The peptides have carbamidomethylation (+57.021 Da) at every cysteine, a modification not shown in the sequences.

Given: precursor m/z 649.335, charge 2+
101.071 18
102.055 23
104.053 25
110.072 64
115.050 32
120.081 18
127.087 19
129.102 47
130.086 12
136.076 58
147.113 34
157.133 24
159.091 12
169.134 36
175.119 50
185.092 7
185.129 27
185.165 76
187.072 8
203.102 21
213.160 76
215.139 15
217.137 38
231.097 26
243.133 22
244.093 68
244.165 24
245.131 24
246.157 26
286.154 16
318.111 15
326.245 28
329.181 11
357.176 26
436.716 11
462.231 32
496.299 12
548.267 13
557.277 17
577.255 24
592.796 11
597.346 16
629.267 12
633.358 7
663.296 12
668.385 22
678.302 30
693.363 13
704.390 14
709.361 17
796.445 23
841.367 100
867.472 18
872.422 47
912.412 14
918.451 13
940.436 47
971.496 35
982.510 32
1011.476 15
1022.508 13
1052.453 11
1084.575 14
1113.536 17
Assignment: LAMDAQATHLAR, probable, 90%
Modified residues: none
Calculated mass: 1296.6609 Da
Share of listed intensity explained: 26%
Cleavages seen: 10 of 11
Observed mass: 1296.655 Da
Annotated peaks: [(175.119, "y1+"), (246.157, "y2+"), (496.299, "y4+"), (597.346, "y5+"), (668.385, "y6+"), (796.445, "y7+"), (867.472, "y8+"), (982.510, "y9+"), (1113.536, "y10+"), (557.277, "y10++"), (592.796, "y11++"), (185.129, "b2+"), (548.267, "y10-H2O++"), (157.133, "a2+"), (318.111, "int. AMD"), (101.071, "Imm-Q"), (104.053, "Imm-M"), (110.072, "Imm-H")]

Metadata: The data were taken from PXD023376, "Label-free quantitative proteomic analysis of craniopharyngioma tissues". The material is from Homo sapiens. Frozen tumor tissue digested with trypsin; label-free nanoLC-MS/MS on Ultimate 3000 RSLC with EASY-Spray C18 50 cm column coupled to Q Exactive Plus, data-dependent top-15 HCD acquisition. Experimental condition: material: tumor tissue; clinical group: adamantinomatous craniopharyngioma. The sample was digested using trypsin. MS2 spectra: HCD, acquired on Q Exactive Plus.